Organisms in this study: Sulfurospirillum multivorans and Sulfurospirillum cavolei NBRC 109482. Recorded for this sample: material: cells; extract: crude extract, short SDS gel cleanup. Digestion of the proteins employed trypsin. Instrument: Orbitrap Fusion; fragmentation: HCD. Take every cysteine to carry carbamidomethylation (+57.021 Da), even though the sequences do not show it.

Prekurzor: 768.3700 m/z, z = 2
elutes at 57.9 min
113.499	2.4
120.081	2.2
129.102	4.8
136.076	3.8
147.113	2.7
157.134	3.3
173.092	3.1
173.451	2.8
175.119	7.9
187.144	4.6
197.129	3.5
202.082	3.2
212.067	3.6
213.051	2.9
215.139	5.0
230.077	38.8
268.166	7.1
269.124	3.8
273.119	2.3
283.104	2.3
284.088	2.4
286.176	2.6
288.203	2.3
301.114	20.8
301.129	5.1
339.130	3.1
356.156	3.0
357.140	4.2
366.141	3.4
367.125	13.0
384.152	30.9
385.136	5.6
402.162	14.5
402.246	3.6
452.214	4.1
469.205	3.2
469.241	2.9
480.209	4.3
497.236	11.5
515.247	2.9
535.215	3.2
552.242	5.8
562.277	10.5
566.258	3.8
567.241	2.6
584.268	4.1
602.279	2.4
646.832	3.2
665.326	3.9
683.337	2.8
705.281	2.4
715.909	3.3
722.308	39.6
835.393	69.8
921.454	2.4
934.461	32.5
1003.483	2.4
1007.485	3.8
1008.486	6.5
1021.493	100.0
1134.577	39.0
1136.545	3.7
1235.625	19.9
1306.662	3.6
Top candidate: DNATLSVLCCNLR
How sure: almost certain, 99%
Modified residues: only the fixed ones | Chemical formula: C61H106N20O22S2 | Precursor error: +1.5 ppm | Protein match: Uncharacterized protein (SMUL_0451, A0AA86AKV5)
Assigned peaks: y8 1021.49, y6 835.39, y5 722.31, y9 1134.58, b2 230.08, y7 934.46, b4-18 384.15, b3 301.11, y10 1235.63, b4 402.16, b5-18 497.24, y4 562.28, y1 175.12, internal-ATL-18 268.17, b4-17 385.14, internal-TL 215.14, internal-TL-28 187.14, b6-18 584.27, y3 402.25, b2-18 212.07, y11 1306.66, internal-TL-18 197.13, a2 202.08, internal-AT 173.09, b5 515.25, b2-17 213.05, b7-18 683.34, internal-ATL 286.18, b3-17 284.09, y8-18 1003.48, b6 602.28, y5-17 705.28, b3-18 283.10, a3 273.12, y2 288.20